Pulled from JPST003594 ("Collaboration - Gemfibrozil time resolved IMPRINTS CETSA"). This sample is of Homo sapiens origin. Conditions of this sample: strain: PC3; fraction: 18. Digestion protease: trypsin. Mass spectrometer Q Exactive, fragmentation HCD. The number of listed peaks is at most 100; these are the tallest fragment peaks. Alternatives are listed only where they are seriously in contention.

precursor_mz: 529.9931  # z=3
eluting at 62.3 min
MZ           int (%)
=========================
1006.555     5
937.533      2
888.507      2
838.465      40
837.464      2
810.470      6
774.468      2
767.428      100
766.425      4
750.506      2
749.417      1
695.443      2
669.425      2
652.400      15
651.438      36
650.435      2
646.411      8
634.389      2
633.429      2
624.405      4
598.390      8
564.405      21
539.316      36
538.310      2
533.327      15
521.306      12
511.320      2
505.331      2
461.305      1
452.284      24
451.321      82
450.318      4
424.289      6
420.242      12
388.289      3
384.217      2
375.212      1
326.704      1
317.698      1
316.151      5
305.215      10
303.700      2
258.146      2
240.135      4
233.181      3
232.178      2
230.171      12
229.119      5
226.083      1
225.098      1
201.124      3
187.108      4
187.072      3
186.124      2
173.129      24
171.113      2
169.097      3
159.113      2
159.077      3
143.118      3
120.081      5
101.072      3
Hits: {"(tmtpro)-FSLDAVSLK(tmtpro)": 0.99}
Modifications: a TMTpro tag on the N-terminus and a TMTpro tag on K9 | Elemental formula: C61[13C]14H124N12[15N]4O20 | Monoisotopic mass: 1586.9529 Da | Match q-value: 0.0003 | From protein: Cytoplasmic dynein 1 light intermediate chain 1 (DYNC1LI1, Q9Y6G9) | Position in protein: 134-142
Assignments:
y1: 451.321
y2: 564.405
y3: 651.438
y4: 750.506
b1: 452.284
b2: 539.316
b3: 652.400
b4: 767.428
b5: 838.465
b6: 937.533
y3-H2O: 633.429
b2-H2O: 521.306
b3-H2O: 634.389
b4-H2O: 749.417
b7-H2O: 1006.555
a1: 424.289
a2: 511.320
a3: 624.405
a5: 810.470
internal-AV-CO: 143.118
internal-DA-CO: 159.077
internal-VS-CO: 159.113
internal-VS-H2O: 169.097
internal-AV: 171.113
internal-SL-CO: 173.129
internal-DA: 187.072
internal-VS: 187.108
internal-SL: 201.124
internal-LD: 229.119
internal-AVS-H2O: 240.135
internal-AVS: 258.146
internal-SLD: 316.151
F immonium: 120.081
whole tag: 305.215